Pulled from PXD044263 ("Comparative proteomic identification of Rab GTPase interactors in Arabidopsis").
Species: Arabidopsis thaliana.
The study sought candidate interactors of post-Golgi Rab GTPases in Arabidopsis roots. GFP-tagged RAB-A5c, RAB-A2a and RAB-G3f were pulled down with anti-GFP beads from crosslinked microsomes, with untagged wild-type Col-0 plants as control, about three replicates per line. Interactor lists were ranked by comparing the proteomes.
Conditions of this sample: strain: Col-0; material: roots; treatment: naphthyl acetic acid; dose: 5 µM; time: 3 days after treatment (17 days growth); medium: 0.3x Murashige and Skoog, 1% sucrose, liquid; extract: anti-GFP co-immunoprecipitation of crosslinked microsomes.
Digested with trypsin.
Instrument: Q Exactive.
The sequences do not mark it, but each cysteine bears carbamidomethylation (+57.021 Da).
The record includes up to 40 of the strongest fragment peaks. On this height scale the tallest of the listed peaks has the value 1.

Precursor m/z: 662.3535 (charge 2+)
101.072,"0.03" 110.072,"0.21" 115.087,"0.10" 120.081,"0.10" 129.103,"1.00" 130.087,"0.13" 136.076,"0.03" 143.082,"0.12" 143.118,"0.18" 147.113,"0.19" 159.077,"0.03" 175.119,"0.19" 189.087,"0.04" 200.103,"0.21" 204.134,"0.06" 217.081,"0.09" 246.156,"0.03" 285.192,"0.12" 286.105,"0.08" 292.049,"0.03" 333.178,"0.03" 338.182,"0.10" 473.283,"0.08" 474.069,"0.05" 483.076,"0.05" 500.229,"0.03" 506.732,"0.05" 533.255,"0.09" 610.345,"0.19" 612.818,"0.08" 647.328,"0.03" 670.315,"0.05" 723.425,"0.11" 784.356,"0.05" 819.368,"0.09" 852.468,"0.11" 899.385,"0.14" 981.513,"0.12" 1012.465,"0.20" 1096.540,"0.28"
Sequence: VKDEELHNLAR
Match probability: 0.99
Modified residues: none
Monoisotopic mass: 1322.6943 Da
Explained intensity: 28%
Residues whose order the peaks leave open: N8-L9
Fragment annotation: 1096.540 = y9, 110.072 = imm H, 175.119 = y1, 610.345 = y5, 981.513 = y8, 852.468 = y7, 723.425 = y6, 612.818 = y10++, 473.283 = y4, 246.156 = y2
Likely co-fragmented peptide: AAGILDNHAEGEK, 2+, precursor 662.83. Ions: 143.082 = b2, 147.113 = y1, 200.103 = b3, 333.178 = y3, 533.255 = y5, 670.315 = y6, 784.356 = y7, 899.385 = y8, 1012.465 = y9